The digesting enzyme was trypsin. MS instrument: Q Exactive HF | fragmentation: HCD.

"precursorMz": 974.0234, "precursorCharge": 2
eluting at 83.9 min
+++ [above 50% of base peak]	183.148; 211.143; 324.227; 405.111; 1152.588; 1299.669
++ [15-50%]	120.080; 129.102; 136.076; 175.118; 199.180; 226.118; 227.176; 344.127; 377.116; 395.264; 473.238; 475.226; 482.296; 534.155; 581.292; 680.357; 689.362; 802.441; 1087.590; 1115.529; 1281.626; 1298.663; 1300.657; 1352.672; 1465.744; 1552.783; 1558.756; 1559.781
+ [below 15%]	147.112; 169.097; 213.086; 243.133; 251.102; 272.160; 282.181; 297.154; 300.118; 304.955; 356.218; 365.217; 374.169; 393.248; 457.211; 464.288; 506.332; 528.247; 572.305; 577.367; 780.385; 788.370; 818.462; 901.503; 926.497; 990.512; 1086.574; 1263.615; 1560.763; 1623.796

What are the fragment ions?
[(147.112, "y1"), (365.217, "y3"), (581.292, "y5"), (680.357, "y6"), (926.497, "y8"), (1152.588, "y10"), (1281.626, "y11"), (1352.672, "y12"), (1465.744, "y13"), (1552.783, "y14"), (211.143, "b2"), (324.227, "b3"), (395.264, "b4"), (482.296, "b5"), (129.102, "y1-18"), (1263.615, "y11-18"), (464.288, "b5-18"), (577.367, "b6-18"), (183.148, "a2"), (199.180, "int. LL-28"), (227.176, "int. LL"), (272.160, "int. LAS"), (374.169, "int. PEF"), (473.238, "int. PEFV"), (572.305, "int. PEFVV"), (120.080, "F immonium")]

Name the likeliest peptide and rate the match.
1. PLLASLAEPEFVVTDFAK, probability 99%

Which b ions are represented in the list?
b2, b3, b4 and b5.

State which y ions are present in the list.
y1, y3, y5, y6, y8, y10, y11, y12, y13 and y14.